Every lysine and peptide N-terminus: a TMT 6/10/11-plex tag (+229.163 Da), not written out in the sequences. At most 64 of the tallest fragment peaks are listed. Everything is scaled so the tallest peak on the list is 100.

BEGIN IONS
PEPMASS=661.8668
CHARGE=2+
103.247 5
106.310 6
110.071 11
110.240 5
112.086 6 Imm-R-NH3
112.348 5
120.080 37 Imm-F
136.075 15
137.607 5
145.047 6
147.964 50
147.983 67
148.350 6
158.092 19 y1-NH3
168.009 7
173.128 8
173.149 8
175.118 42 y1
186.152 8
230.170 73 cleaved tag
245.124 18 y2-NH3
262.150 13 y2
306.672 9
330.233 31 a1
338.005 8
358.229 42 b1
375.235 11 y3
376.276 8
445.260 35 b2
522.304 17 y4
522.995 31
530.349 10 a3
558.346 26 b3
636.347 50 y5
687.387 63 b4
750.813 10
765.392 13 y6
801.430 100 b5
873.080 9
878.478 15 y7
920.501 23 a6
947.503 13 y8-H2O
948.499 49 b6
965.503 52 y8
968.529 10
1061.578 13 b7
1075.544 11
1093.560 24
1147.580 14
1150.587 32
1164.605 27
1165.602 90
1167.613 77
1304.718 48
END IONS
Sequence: QSLENFLSR, 99%
Molecular formula: C55[13C]4H96N15[15N]O18
Calculated mass: 1321.7193 Da
Backbone bonds with an ion: 8 of 8
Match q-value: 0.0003
Observed mass: 1321.719 Da

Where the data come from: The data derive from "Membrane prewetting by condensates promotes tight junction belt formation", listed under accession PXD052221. The material is from Canis lupus familiaris. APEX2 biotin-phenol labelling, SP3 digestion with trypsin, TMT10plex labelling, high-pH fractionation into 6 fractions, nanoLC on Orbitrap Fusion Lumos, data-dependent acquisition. Conditions of this sample: strain: MDCK-II. Digestion protease: trypsin. Run on Orbitrap Fusion Lumos.